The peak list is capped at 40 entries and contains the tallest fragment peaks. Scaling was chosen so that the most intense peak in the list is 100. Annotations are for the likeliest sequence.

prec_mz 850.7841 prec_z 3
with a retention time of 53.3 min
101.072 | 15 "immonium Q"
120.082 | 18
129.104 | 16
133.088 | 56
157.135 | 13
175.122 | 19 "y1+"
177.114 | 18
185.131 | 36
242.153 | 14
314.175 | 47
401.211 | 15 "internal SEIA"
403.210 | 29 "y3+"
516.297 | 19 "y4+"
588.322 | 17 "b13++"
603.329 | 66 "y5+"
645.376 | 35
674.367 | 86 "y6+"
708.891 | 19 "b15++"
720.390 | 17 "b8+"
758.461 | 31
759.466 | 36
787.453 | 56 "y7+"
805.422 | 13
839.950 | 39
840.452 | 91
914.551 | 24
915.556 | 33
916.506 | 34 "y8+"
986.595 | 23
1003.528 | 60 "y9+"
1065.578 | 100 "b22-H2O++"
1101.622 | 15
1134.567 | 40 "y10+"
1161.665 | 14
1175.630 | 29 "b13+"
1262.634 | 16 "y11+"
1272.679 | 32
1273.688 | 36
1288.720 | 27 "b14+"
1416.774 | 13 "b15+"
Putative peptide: ANGGAVLHPSLSAIQMSEIASINNR [90%]
Elemental formula: C107H180N34O36S
Calculated mass: 2549.3020 Da
Precursor mass error: +11.1 ppm
Order taken from the database: A1-H8, P9-A13
Probably co-isolated: LAELGNDAGVIGAASLAR, charge 2, m/z 849.47; its peaks: 185.13: b2+; 314.18: b3+; 645.38: y7+; 758.46: y8+; 914.55: y10+

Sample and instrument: Recorded for this sample: material: bacterial cells; medium: meat simulation medium; time: exponential growth phase. The digest was prepared with trypsin. Note that the data were acquired on Q Exactive HF-X with HCD fragmentation.